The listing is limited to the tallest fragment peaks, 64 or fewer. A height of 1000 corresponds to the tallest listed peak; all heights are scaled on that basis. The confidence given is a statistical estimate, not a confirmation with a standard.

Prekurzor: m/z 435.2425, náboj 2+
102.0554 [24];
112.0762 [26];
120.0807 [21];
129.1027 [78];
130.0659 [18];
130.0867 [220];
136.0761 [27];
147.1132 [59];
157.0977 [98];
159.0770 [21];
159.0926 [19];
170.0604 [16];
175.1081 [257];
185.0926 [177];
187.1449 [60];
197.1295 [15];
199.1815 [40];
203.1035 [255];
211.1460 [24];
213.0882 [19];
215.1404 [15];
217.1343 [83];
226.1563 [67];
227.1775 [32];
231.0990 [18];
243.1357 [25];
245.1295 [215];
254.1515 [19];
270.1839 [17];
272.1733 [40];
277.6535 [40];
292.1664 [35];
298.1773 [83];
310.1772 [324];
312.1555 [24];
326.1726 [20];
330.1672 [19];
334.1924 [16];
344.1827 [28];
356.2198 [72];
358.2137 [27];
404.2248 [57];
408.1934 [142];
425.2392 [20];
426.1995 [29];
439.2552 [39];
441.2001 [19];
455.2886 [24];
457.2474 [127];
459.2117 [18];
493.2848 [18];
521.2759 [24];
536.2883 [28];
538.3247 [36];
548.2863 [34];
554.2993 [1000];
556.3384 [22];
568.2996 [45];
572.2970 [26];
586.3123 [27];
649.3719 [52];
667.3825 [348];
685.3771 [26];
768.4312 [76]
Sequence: TTIPFYK - secure
Modified residues: none | Monoisotopic mass: 868.4695 Da | Precursor error: +1.1 ppm | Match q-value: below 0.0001 | Protein's organism: Nitratidesulfovibrio vulgaris
Peak labels: 120.0807 = imm. F | 129.1027 = y1-H2O | 130.0867 = y1-NH3 | 136.0761 = imm. Y | 147.1132 = y1 | 175.1081 = a2 | 185.0926 = b2-H2O | 187.1449 = int TI-CO | 197.1295 = int TI-H2O | 203.1035 = b2 | 211.1460 = int IP | 215.1404 = int TI | 217.1343 = int PF-CO | 245.1295 = int PF | 277.6535 = y4 2+ | 292.1664 = y2-H2O | 298.1773 = b3-H2O | 310.1772 = y2 | 334.1924 = y5 2+ | 358.2137 = int IPF | 408.1934 = int PFY | 457.2474 = y3 | 521.2759 = int IPFY | 536.2883 = y4-H2O | 554.2993 = y4 | 667.3825 = y5 | 768.4312 = y6

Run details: Species listed for the study: Nitratidesulfovibrio vulgaris str. Hildenborough and Methanococcus maripaludis S2. Sample details: material: whole cells; medium: CCMA medium, anaerobic, 37 °C; time: stationary phase. Protein digestion was performed with trypsin. Spectra were acquired by HCD fragmentation; the instrument was Orbitrap Exploris 480.